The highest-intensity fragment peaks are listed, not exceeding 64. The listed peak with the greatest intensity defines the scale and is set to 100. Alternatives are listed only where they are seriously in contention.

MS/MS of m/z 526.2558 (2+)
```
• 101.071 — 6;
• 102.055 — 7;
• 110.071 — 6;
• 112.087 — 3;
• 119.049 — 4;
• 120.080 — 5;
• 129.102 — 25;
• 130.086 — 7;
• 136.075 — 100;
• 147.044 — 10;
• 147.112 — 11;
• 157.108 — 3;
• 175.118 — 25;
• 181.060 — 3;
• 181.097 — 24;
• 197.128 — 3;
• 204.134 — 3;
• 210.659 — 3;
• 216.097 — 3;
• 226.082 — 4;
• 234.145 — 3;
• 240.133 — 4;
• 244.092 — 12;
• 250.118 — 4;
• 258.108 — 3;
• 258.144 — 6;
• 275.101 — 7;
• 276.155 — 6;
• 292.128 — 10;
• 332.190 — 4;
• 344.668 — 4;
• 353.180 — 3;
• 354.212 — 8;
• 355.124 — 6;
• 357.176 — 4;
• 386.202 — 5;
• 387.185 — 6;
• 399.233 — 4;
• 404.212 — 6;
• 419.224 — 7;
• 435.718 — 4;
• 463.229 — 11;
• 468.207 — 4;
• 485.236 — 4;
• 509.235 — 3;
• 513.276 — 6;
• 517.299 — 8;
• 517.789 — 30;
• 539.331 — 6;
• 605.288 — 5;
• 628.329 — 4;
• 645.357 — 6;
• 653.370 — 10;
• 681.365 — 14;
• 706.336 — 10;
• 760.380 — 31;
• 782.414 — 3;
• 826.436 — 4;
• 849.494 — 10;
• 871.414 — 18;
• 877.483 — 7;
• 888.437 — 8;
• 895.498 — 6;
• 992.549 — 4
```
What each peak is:
| m/z | ion |
|---|---|
| 147.11 | y1 |
| 276.16 | y2 |
| 404.21 | y3 |
| 517.30 | y4 |
| 645.36 | y5 |
| 760.38 | y6 |
| 888.44 | y7 |
| 292.13 | b2 |
| 129.10 | y1-H2O |
| 130.09 | y1-NH3 |
| 258.14 | y2-H2O |
| 386.20 | y3-H2O |
| 387.19 | y3-NH3 |
| 628.33 | y5-NH3 |
| 871.41 | y7-NH3 |
| 435.72 | y7-H2O 2+ |
| 275.10 | b2-NH3 |
| 216.10 | int. QD-CO |
| 244.09 | int. QD |
| 258.11 | int. QE |
| 357.18 | int. DQL |
| 485.24 | int. QDQL |
| 101.07 | Imm-Q |
| 102.06 | Imm-E |
| 136.08 | Imm-Y |
Proposed sequence: YQDQLQEK
How sure: secure
Mods: none | Formula: C45H70N12O17 | Monoisotopic mass: 1050.4982 Da | Mass error: -1.1 ppm | Share of listed intensity explained: 52% | Backbone bonds with an ion: 7 of 7 | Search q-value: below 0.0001 | Protein: Plexin-A4-like (LOC116299887, A0A6P8IDP2) | Observed mass: 1050.497 Da

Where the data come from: Sample: Actinia fragacea. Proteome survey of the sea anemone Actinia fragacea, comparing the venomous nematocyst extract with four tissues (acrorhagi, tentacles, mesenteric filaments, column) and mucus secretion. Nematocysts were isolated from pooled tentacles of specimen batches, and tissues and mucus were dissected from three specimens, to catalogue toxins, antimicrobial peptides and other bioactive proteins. The sample: material: nematocysts; extract: SDT buffer protein extract, trypsin digest. The proteins underwent trypsin digestion. The experiment used Q Exactive HF as its mass spectrometer.